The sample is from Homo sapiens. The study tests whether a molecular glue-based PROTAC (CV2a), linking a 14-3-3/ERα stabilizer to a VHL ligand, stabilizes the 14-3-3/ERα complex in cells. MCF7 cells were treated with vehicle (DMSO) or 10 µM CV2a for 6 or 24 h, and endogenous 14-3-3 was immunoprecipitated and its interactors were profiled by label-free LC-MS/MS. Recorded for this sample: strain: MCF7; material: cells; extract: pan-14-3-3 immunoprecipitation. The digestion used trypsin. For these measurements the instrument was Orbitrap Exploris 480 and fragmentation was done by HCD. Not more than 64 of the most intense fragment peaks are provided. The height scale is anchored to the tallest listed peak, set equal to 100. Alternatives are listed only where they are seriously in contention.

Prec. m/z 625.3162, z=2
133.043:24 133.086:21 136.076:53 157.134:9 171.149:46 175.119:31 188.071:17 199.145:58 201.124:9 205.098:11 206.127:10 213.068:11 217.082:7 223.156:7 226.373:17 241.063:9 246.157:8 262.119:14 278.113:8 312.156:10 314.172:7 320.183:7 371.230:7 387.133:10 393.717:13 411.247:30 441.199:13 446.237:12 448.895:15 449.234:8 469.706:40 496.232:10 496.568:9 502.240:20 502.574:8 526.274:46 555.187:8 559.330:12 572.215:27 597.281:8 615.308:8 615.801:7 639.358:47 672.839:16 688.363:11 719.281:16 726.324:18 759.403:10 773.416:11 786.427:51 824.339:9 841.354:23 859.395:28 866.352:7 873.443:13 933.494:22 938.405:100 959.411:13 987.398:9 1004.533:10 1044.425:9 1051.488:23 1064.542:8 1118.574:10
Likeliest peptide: VVLPDEVC[+57.0215]YR
Confidence in the match: secure
PTMs: carbamidomethylation on C8
Formula: C55H88N14O17S
Mass error: +0.5 ppm
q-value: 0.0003
Protein match: DENN domain-containing protein 4B (DENND4B, O75064)
Residues: 808-817
Organism: Homo sapiens
Observed mass: 1248.618 Da
Matched peaks:
imm C(cam) 133.043
imm Y 136.076
a2 171.149
y1 175.119
b2 199.145
internal PDEV 441.199
y7++ 469.706
y4 597.281
y5 726.324
y6 841.354
y7 938.405
y8 1051.488
Probably mixed in: KTTLQVDTLNAELAAER [z=3] - y4 446.237, y6 688.363, y7 759.403, y8 873.443